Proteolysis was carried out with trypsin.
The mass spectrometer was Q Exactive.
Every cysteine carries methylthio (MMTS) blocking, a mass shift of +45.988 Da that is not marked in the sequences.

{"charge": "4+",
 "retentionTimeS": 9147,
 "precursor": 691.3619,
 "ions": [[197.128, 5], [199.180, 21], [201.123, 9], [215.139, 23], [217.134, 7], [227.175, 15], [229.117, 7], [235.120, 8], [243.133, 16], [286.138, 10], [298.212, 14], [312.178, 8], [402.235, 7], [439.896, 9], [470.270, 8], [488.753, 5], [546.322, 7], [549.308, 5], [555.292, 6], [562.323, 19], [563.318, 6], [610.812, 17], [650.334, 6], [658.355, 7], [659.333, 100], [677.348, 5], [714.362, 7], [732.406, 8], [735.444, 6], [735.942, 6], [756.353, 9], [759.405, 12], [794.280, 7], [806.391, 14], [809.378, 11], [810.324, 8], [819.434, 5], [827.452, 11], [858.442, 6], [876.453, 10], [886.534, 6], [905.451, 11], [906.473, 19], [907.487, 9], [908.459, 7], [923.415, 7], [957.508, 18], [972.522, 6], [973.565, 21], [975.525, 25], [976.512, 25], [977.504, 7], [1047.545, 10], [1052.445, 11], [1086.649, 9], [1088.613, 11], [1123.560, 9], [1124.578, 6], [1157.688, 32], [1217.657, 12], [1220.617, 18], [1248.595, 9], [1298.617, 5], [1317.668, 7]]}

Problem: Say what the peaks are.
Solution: y2+ +HR 312.178, y4+ +HL 562.323, y5+ +D 677.348, y6+ +E 806.391, y7+ +V 905.451, y8+ +A 976.512, y8++ 488.753, y9+ +F 1123.560, y10+ +P 1220.617, y10++ 610.812, y11+ +P 1317.668, y11++ 659.333, y11+++ 439.896, b3+ +GLD 286.138, b7+ 732.406, b9+ +GS 876.453, b10+ +V 975.525, b11+ +I 1088.613, b12+ +E 1217.657, y11-H2O++ 650.334, b9-H2O+ 858.442, b10-H2O+ 957.508, internal-LD-CO 201.123, internal-IE-CO 215.139, internal-LD 229.117, internal-PH 235.120, internal-IE 243.133

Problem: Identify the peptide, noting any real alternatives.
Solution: GLDLPHVGSVIELDPPFAVEDHLHR
Reliability: 0.99

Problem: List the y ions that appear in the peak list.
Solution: y2, y4, y5, y6, y7, y8, y9, y10 and y11.

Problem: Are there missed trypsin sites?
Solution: Zero missed sites.